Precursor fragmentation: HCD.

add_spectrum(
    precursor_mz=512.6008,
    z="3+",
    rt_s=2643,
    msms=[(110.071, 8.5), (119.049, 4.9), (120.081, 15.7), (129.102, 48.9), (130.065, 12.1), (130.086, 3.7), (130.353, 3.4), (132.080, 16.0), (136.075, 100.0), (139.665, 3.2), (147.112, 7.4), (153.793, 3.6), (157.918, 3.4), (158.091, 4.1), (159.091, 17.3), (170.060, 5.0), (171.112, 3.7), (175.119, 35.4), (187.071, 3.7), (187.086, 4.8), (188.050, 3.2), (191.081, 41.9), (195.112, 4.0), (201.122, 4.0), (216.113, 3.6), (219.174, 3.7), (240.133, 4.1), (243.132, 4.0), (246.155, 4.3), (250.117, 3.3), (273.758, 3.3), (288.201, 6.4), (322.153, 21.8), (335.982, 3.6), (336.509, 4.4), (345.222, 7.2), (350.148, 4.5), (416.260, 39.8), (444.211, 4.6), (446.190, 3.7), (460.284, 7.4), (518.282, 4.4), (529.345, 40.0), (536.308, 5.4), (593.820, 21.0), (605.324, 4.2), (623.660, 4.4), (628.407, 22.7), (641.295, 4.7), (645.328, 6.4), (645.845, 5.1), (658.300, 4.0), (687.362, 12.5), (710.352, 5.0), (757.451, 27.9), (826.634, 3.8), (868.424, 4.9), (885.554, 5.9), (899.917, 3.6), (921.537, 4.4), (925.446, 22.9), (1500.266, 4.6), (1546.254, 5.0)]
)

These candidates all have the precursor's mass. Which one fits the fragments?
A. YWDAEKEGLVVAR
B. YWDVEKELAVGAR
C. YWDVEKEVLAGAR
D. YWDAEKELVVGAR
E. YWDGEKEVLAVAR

E

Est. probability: 99%
Assignments: 175.119: y1 +R, 246.155: y2 +A, 345.222: y3 +V, 416.260: y4 +A, 529.345: y5 +L, 628.407: y6 +V, 757.451: y7 +E, 885.554: y8 +K, 536.308: y10^2 +GE, 593.820: y11^2 +D, 350.148: b2 +YW, 158.091: y1-NH3, 322.153: a2, 171.112: internal AV, 187.071: internal GE, 136.075: imm. Y, 159.091: imm. W